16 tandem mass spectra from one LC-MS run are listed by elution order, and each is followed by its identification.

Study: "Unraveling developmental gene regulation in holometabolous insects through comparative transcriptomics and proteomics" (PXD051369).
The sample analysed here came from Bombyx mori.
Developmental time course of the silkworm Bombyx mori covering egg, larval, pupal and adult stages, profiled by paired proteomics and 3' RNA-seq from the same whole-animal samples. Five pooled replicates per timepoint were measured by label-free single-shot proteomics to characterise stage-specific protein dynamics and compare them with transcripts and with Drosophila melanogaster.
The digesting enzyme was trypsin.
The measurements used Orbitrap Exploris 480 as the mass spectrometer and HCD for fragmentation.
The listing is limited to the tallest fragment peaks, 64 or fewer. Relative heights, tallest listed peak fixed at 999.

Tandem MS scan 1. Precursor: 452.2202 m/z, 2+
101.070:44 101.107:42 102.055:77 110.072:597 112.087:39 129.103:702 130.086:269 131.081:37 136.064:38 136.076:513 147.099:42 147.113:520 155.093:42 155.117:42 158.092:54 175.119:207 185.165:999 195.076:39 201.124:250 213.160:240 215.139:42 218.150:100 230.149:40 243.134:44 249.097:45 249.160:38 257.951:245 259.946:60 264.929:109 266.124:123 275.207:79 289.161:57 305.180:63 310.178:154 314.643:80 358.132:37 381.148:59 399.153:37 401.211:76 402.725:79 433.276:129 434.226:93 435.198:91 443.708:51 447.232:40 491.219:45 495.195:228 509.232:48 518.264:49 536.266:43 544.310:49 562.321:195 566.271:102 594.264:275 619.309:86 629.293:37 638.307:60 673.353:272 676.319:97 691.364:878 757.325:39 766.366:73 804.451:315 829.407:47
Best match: HQDNVYK
Posterior probability: 0.99
PTMs: none | Precursor error: +1.3 ppm | Intensity explained: 40% | Source protein: Hemocytin (P98092)
Annotation:
ion	m/z
y1+	147.113
y2+	310.178
y5+	638.307
y6+	766.366
b2+	266.124
b3+	381.148
b4+	495.195
b5+	594.264
b6+	757.325
y1-H2O+	129.103
y1-NH3+	130.086
b2-NH3+	249.097
a5+	566.271
precursor-NH3++	443.708
Imm-Q	101.070
Imm-K	101.107
Imm-H	110.072
Imm-Y	136.076

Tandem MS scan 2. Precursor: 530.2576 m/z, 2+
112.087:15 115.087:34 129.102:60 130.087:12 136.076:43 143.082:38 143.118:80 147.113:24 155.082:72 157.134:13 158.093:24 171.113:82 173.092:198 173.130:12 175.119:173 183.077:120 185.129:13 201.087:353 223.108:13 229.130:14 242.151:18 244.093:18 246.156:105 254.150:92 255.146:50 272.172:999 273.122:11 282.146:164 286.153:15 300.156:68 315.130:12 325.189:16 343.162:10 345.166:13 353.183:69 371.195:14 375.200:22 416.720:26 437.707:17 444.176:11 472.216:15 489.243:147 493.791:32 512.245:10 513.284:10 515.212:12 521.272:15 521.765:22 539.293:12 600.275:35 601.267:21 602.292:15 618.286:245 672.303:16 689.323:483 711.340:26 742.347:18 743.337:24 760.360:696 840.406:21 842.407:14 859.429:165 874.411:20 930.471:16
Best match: EAVAAENEAR
Posterior probability: 0.99
PTMs: none | Precursor error: +1.3 ppm | Intensity explained: 67%
Annotation:
ion	m/z
y1+	175.119
y2+	246.156
y3+	375.200
y4+	489.243
y5+	618.286
y6+	689.323
y6++	345.166
y7+	760.360
y8+	859.429
y9+	930.471
b2+	201.087
b3+	300.156
b4+	371.195
y1-NH3+	158.093
y2-NH3+	229.130
y4-NH3+	472.216
y5-H2O+	600.275
y6-NH3+	672.303
y7-H2O+	742.347
y7-NH3+	743.337
y8-NH3+	842.407
b2-H2O+	183.077
b3-H2O+	282.146
b4-H2O+	353.183
a2+	173.092
int(AA-CO)	115.087
int(AA)	143.082
int(AV-CO)	143.118
int(AV)	171.113
int(AVA)	242.151
int(EN)	244.093
int(AEN)	315.130
int(AENE)	444.176
Imm-R-NH3	112.087

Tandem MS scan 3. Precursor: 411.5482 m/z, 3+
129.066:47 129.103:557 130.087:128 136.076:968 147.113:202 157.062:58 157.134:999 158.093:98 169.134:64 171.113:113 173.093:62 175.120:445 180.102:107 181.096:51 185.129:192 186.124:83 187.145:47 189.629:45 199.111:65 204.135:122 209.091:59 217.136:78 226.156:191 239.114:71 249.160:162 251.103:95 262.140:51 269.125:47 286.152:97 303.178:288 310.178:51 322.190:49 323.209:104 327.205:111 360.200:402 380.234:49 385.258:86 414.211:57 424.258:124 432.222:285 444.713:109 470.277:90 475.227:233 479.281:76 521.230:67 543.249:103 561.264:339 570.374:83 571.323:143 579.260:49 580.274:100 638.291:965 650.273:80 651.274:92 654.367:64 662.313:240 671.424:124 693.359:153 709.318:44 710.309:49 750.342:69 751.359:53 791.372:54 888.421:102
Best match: KPTPFTEEQR
Posterior probability: 0.99
PTMs: none | Precursor error: +2.5 ppm | Intensity explained: 28% | Source protein: Dolichyl-diphosphooligosaccharide--protein glycosyltransferase subunit 2 (A0A8R2AKK8)
Annotation:
ion	m/z
y1+	175.120
y2+	303.178
y3+	432.222
y4+	561.264
y5+	662.313
b2+	226.156
b3+	327.205
b4+	424.258
b5+	571.323
y1-NH3+	158.093
y2-NH3+	286.152
y3-H2O+	414.211
y4-H2O+	543.249
y6-H2O+	791.372
y7-H2O+	888.421
y7-H2O++	444.713
b3-NH3+	310.178
b6-H2O+	654.367

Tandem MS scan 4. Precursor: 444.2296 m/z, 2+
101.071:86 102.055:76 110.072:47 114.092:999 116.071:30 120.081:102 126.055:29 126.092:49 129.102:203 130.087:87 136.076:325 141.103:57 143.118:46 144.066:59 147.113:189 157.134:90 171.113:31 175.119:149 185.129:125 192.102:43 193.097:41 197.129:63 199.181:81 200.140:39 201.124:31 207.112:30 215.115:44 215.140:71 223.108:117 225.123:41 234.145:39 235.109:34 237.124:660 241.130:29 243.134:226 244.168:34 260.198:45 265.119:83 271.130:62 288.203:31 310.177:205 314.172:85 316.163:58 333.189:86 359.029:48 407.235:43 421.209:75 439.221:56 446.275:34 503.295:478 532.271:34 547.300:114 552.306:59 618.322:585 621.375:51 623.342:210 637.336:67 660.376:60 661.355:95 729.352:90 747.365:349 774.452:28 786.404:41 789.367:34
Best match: TYALEYK
Posterior probability: 0.99
PTMs: none | Precursor error: +1.1 ppm | Intensity explained: 31% | Source protein: Vitellogenin domain-containing protein (101743290, A0A8R2M810)
Annotation:
ion	m/z
y1+	147.113
y2+	310.177
y3+	439.221
y4+	552.306
y5+	623.342
y6+	786.404
b2+	265.119
y1-H2O+	129.102
y1-NH3+	130.087
y3-H2O+	421.209
a2+	237.124
int(ALE)	314.172
Imm-E	102.055
Imm-Y	136.076

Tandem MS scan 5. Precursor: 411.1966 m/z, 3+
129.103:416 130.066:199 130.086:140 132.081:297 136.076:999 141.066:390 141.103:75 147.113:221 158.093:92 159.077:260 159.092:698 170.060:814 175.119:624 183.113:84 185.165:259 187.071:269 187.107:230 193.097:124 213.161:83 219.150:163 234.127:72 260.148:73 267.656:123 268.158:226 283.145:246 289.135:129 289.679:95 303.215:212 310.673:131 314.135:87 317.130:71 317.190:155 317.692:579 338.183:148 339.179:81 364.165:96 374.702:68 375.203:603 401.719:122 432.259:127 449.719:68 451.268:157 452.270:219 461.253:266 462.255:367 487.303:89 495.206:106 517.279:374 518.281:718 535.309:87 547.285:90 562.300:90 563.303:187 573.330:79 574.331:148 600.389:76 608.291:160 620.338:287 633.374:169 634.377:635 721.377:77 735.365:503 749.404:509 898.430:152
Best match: WFYDTSEKR
Posterior probability: 0.99
PTMs: none | Precursor error: +0.8 ppm | Intensity explained: 26%
Annotation:
ion	m/z
y1+	175.119
y2+	303.215
y3+	432.259
y4++	260.148
y5+	620.338
y5++	310.673
y6+	735.365
y7+	898.430
y7++	449.719
y1-NH3+	158.093
Imm-Y	136.076
Imm-W	159.092

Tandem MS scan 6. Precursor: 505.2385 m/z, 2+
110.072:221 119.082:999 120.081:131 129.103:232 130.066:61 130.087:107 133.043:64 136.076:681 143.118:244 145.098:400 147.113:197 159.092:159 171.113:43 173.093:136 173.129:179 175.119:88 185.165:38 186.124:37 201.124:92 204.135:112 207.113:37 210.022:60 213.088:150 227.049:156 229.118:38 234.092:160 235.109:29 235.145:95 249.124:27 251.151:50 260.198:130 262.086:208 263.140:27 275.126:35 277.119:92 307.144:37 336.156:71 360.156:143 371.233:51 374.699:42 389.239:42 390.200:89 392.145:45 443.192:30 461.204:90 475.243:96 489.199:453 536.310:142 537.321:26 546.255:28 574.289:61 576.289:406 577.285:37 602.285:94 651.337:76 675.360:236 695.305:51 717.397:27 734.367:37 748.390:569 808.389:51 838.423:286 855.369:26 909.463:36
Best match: TC(cam)PDFEIK
Posterior probability: 0.99
PTMs: carbamidomethylation on C2 | Precursor error: +3.8 ppm | Intensity explained: 33% | Source protein: Hemocytin (P98092)
Annotation:
ion	m/z
y1+	147.113
y2+	260.198
y3+	389.239
y4+	536.310
y5+	651.337
y6+	748.390
y6++	374.699
b2+	262.086
y1-H2O+	129.103
y1-NH3+	130.087
y3-H2O+	371.233
a2+	234.092
int(PDF)	360.156
int(FEI)	390.200
int(DFE)	392.145
int(PDFE)	489.199
int(PDFEI)	602.285
Imm-F	120.081
Imm-C(cam)	133.043
Probably mixed in: TAYVTGWGR (2+, m/z 505.76): b2+ 173.093, y1+ 175.119, b3+ 336.156, y4+ 475.243, y5+ 576.289, y6+ 675.360, y7+ 838.423, y8+ 909.463

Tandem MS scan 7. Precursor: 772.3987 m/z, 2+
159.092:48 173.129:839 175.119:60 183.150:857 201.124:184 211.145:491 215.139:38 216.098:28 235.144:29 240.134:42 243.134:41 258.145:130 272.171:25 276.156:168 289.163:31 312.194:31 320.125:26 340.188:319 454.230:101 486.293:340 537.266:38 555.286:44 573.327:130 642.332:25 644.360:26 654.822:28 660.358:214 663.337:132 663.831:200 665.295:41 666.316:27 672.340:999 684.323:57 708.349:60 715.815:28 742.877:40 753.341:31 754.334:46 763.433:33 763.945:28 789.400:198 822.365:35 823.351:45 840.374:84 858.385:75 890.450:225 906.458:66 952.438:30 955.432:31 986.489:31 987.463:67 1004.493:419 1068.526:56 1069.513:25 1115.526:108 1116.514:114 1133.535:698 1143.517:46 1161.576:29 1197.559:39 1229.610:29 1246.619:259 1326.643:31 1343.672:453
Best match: TVPLENTESSPIEK
Posterior probability: 0.99
PTMs: none | Precursor error: +3.3 ppm | Intensity explained: 85% | Source protein: Enolase-phosphatase E1 (A0A8R2R8M9)
Annotation:
ion	m/z
y2+	276.156
y4+	486.293
y5+	573.327
y6+	660.358
y7+	789.400
y8+	890.450
y9+	1004.493
y10+	1133.535
y11+	1246.619
y12+	1343.672
y12++	672.340
b2+	201.124
y2-H2O+	258.145
y9-H2O+	986.489
y9-NH3+	987.463
y10-H2O+	1115.526
y10-NH3+	1116.514
y12-NH3+	1326.643
y12-H2O++	663.337
y12-NH3++	663.831
a2+	173.129
int(PL-CO)	183.150
int(PL)	211.145
int(LE-CO)	215.139
int(NT)	216.098
int(LE)	243.134
int(PLE)	340.188
int(PLEN)	454.230
int(PLENTE)	684.323

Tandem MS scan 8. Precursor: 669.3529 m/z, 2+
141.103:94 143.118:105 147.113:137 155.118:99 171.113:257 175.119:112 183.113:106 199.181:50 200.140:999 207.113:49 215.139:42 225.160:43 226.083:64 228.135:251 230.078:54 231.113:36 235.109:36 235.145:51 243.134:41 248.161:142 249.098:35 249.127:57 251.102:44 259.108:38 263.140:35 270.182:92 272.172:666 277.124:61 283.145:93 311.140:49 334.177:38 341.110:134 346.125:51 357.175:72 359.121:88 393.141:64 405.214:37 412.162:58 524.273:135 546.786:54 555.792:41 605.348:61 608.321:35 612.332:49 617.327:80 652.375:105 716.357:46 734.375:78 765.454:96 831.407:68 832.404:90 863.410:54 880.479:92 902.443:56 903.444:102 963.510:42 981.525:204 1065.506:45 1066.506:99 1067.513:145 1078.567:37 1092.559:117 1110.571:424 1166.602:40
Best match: NIETDLKFETK
Posterior probability: 0.99
PTMs: none | Precursor error: +2.8 ppm | Intensity explained: 46% | Source protein: Serpin-14 (100272178, C0J8G3)
Annotation:
ion	m/z
y1+	147.113
y2+	248.161
y4+	524.273
y5+	652.375
y6+	765.454
y7+	880.479
y8+	981.525
y9+	1110.571
y9++	555.792
y10++	612.332
b2+	228.135
b3+	357.175
y8-H2O+	963.510
y9-H2O+	1092.559
y9-H2O++	546.786
a2+	200.140
int(IE-CO)	215.139
int(IE)	243.134
int(ETD)	346.125
int(KFE)	405.214

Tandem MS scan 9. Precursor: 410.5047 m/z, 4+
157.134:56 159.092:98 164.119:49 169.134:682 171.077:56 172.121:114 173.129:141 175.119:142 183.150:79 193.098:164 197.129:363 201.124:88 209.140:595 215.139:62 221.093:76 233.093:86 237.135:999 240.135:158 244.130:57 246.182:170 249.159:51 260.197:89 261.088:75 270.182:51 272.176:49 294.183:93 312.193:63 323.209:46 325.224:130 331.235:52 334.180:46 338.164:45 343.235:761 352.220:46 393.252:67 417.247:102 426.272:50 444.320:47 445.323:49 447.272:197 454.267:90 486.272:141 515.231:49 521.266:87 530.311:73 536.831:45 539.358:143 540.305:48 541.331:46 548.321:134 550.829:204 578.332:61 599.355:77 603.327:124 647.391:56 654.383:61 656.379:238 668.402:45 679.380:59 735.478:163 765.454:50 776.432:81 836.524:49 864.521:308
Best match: HVPITVEKPVPVPVK
Posterior probability: 0.99
PTMs: none | Precursor error: +1.7 ppm | Intensity explained: 65% | Source protein: Putative cuticle protein (BmorCPG13, C0H6E0)
Annotation:
ion	m/z
y2+	246.182
y3+	343.235
y3++	172.121
y5+	539.358
y5++	270.182
y7+	735.478
b2+	237.135
b4+	447.272
b5+	548.321
b6+	647.391
b7+	776.432
b10++	550.829
b11++	599.355
y3-H2O+	325.224
b5-H2O+	530.311
a2+	209.140
int(VP-CO)	169.134
int(TV-CO)	173.129
int(VP)	197.129
int(TV)	201.124
int(IT)	215.139
int(PVP)	294.183
int(PIT)	312.193
int(PVPV)	393.252
int(VEKP)	454.267
int(PITVE)	540.305
int(PITVEK)	668.402

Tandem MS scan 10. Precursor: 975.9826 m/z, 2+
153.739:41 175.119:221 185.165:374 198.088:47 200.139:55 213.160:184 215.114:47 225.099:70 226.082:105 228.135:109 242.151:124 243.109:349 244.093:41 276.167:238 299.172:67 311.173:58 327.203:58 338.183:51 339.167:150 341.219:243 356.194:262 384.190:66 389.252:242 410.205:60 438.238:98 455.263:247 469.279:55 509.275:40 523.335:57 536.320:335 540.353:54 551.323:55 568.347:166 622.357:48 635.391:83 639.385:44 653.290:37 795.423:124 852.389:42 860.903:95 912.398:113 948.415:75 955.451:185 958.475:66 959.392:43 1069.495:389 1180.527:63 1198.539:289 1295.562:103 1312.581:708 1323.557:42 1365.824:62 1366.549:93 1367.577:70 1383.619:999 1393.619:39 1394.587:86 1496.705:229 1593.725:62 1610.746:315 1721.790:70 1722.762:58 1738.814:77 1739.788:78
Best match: VIQNLANENC(cam)C(cam)VFLTR
Posterior probability: 0.99
PTMs: carbamidomethylation on C10 and carbamidomethylation on C11 | Precursor error: +2.8 ppm | Intensity explained: 83% | Source protein: G-protein coupled receptors family 2 profile 2 domain-containing protein (A0A8R2ALP7)
Annotation:
ion	m/z
y1+	175.119
y2+	276.167
y3+	389.252
y4+	536.320
y5+	635.391
y6+	795.423
y7+	955.451
y8+	1069.495
y9+	1198.539
y10+	1312.581
y11+	1383.619
y12+	1496.705
y13+	1610.746
y14+	1738.814
b2+	213.160
b3+	341.219
b4+	455.263
b5+	568.347
b6+	639.385
y9-H2O+	1180.527
y10-NH3+	1295.562
y13-NH3+	1593.725
y14-NH3+	1721.790
y14-H2O++	860.903
b4-NH3+	438.238
b5-NH3+	551.323
b6-NH3+	622.357
a2+	185.165
a5+	540.353
int(NL-CO)	200.139
int(QN-CO)	215.114
int(NE-H2O)	226.082
int(NL)	228.135
int(IQ)	242.151
int(QN)	243.109
int(NE)	244.093
int(NLA)	299.172
int(IQN)	356.194
int(IQNL)	469.279

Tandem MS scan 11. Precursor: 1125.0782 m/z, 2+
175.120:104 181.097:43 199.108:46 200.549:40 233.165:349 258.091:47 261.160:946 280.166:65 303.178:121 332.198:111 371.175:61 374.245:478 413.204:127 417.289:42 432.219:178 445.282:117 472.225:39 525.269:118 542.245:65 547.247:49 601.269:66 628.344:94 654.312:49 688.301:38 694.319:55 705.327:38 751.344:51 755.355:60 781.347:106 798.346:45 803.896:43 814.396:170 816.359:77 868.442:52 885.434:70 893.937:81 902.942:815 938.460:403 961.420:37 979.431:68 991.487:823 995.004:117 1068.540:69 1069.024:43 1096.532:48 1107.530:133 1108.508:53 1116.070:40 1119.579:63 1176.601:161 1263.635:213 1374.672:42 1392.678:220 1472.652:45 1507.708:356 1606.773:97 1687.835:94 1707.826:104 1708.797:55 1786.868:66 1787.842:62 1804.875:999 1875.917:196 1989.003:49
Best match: IFIAPTVDESGKPLSFDEQR
Posterior probability: 0.99
PTMs: none | Precursor error: +1.9 ppm | Intensity explained: 82% | Source protein: tyrosinase (692758, A0A8R2M2Z8)
Annotation:
ion	m/z
y1+	175.120
y2+	303.178
y3+	432.219
y4+	547.247
y5+	694.319
y6+	781.347
y8+	991.487
y9+	1119.579
y10+	1176.601
y11+	1263.635
y12+	1392.678
y13+	1507.708
y14+	1606.773
y14++	803.896
y15+	1707.826
y16+	1804.875
y16++	902.942
y17+	1875.917
y17++	938.460
y18+	1989.003
y18++	995.004
y19++	1068.540
b2+	261.160
b3+	374.245
b4+	445.282
y12-H2O+	1374.672
y16-H2O+	1786.868
y16-NH3+	1787.842
y16-H2O++	893.937
a2+	233.165
a4+	417.289
precursor-H2O++	1116.070
int(PT-H2O)	181.097
int(PT)	199.108
int(FIA)	332.198
int(PTVD)	413.204
int(PTVDE)	542.245

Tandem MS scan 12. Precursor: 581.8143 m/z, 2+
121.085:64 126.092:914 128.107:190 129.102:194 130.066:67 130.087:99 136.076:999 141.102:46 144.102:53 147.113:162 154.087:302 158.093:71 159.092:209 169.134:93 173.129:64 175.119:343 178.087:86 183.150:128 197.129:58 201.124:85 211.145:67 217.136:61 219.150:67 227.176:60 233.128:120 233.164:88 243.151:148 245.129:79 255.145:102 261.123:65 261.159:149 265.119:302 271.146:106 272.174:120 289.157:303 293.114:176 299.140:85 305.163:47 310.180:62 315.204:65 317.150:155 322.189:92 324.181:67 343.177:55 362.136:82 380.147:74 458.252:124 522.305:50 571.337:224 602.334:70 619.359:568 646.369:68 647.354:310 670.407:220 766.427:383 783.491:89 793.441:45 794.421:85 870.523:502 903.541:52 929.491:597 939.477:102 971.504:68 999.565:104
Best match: YESLVLWPR
Posterior probability: 0.90
PTMs: none | Precursor error: -3.6 ppm | Intensity explained: 35% | Source protein: Protein-tyrosine sulfotransferase (101739802, A0A8R2LYH5)
Annotation:
ion	m/z
y1+	175.119
y2+	272.174
y3+	458.252
y4+	571.337
y5+	670.407
y6+	783.491
y7+	870.523
y8+	999.565
b2+	293.114
b3+	380.147
y1-NH3+	158.093
y2-NH3+	255.145
b3-H2O+	362.136
a2+	265.119
Imm-Y	136.076
Imm-W	159.092

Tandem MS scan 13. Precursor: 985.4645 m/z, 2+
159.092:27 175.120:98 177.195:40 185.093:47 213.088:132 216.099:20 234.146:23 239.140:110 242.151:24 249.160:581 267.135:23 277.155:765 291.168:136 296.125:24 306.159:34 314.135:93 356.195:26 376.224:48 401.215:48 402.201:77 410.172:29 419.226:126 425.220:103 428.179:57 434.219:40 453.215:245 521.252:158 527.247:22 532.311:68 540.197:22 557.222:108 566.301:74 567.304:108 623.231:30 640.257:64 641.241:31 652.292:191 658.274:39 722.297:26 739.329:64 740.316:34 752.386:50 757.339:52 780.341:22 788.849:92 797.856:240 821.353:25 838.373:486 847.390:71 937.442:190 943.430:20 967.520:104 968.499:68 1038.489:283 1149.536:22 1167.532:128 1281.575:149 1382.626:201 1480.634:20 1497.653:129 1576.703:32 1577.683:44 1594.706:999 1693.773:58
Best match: YLVPDTNETVWMSQMR
Posterior probability: 0.99
PTMs: none | Precursor error: +3.6 ppm | Intensity explained: 75%
Annotation:
ion	m/z
y1+	175.120
y2+	306.159
y3+	434.219
y4+	521.252
y5+	652.292
y6+	838.373
y7+	937.442
y8+	1038.489
y9+	1167.532
y10+	1281.575
y11+	1382.626
y12+	1497.653
y13+	1594.706
y13++	797.856
y14+	1693.773
y14++	847.390
b2+	277.155
b3+	376.224
y6-NH3+	821.353
y12-NH3+	1480.634
y13-H2O+	1576.703
y13-NH3+	1577.683
y13-H2O++	788.849
a2+	249.160
int(PD-CO)	185.093
int(PD)	213.088
int(TN)	216.099
int(PDT-H2O)	296.125
int(PDT)	314.135
int(PDTN)	428.179
int(PDTNE)	557.222
int(PDTNET)	658.274
Imm-W	159.092

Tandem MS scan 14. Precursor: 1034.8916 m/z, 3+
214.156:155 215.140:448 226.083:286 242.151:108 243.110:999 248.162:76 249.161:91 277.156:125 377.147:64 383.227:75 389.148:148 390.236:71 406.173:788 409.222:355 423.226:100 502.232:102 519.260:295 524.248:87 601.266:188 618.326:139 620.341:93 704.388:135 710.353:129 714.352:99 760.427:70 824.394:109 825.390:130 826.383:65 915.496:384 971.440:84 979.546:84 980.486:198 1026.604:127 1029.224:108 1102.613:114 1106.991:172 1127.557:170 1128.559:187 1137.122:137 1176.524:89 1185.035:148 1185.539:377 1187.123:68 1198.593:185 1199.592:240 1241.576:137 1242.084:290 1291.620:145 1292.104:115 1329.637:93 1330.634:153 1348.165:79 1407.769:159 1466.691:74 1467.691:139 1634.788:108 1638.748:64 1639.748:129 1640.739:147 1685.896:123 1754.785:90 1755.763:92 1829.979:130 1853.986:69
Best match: QLFNDLVSEVKPPIDPAHSAAIAAVEAATK
Posterior probability: 0.90
PTMs: none | Precursor error: +4.3 ppm | Intensity explained: 23%
Annotation:
ion	m/z
y2+	248.162
y4+	390.236
y8+	760.427
y12+	1102.613
y13++	620.341
y15+	1407.769
y15++	704.388
y19+	1829.979
y19++	915.496
y20++	979.546
y23++	1137.122
b2+	242.151
b5-NH3+	601.266
b6-NH3+	714.352
b10-NH3+	1128.559
a2+	214.156
precursor-NH3+++	1029.224
int(FND)	377.147
int(PPID)	423.226

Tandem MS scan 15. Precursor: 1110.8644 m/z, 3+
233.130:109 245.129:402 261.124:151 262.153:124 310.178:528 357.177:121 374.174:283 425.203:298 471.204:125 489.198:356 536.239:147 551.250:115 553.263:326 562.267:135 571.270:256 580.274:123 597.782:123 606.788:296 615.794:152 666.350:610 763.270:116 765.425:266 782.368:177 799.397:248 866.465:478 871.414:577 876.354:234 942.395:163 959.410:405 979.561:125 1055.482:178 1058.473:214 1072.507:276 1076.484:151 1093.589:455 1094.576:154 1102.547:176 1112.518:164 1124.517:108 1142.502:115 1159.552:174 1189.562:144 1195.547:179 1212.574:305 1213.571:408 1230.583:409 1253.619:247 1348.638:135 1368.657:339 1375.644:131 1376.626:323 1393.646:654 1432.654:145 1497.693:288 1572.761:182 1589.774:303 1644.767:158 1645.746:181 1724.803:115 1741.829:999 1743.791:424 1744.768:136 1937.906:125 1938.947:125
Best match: QFC(cam)LLHC(cam)ISAYPVPFEDC(cam)NLTVLQDYK
Posterior probability: 0.99
PTMs: carbamidomethylation on C3, carbamidomethylation on C7 and carbamidomethylation on C18 | Precursor error: +4.6 ppm | Intensity explained: 80% | Source protein: PseI/NeuA/B-like domain-containing protein (101744099, A0A8R2AUF9)
Annotation:
ion	m/z
y2+	310.178
y3+	425.203
y4+	553.263
y5+	666.350
y6+	765.425
y7+	866.465
y8+	979.561
y9+	1093.589
y10+	1253.619
y11+	1368.657
y12+	1497.693
y13+	1644.767
y14+	1741.829
y14++	871.414
y16+	1937.906
b6+	799.397
b7+	959.410
b8+	1072.507
b9+	1159.552
b9++	580.274
b10+	1230.583
b10++	615.794
b11+	1393.646
b13+	1589.774
y4-NH3+	536.239
y14-NH3+	1724.803
b6-NH3+	782.368
b7-NH3+	942.395
b7-H2O++	471.204
b8-NH3+	1055.482
b9-NH3+	1142.502
b9-H2O++	571.270
b10-H2O+	1212.574
b10-NH3+	1213.571
b10-H2O++	606.788
b11-H2O+	1375.644
b11-NH3+	1376.626
b13-NH3+	1572.761
int(YP-CO)	233.130
int(PF)	245.129
int(YP)	261.124
int(LQD)	357.177
int(PFE)	374.174
int(PFED)	489.198
int(PFEDC(cam)N)	763.270

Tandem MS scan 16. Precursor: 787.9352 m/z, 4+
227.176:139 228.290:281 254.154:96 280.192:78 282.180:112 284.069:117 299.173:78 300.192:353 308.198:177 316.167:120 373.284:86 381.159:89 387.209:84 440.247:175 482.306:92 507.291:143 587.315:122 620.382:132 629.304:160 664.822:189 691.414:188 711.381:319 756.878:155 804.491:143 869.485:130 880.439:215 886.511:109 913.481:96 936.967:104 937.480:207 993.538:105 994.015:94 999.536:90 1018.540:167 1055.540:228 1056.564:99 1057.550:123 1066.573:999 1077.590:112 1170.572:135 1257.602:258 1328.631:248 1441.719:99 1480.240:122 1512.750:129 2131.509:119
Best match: SIVLSAFSVLPPLAQLALASDGETHEELLK
Posterior probability: 0.90
PTMs: none | Precursor error: +1.6 ppm | Intensity explained: 59%
Annotation:
ion	m/z
y3+	373.284
y7+	869.485
y9+	1055.540
y10+	1170.572
y11+	1257.602
y11++	629.304
y12+	1328.631
y12++	664.822
y13+	1441.719
y14+	1512.750
y14++	756.878
y20++	1066.573
y20+++	711.381
b3+	300.192
y20-H2O++	1057.550
b3-H2O+	282.180
b5-H2O+	482.306
b9-H2O+	886.511
int(LL)	227.176
int(LPP)	308.198
int(PPLAQ)	507.291
int(PPLAQL)	620.382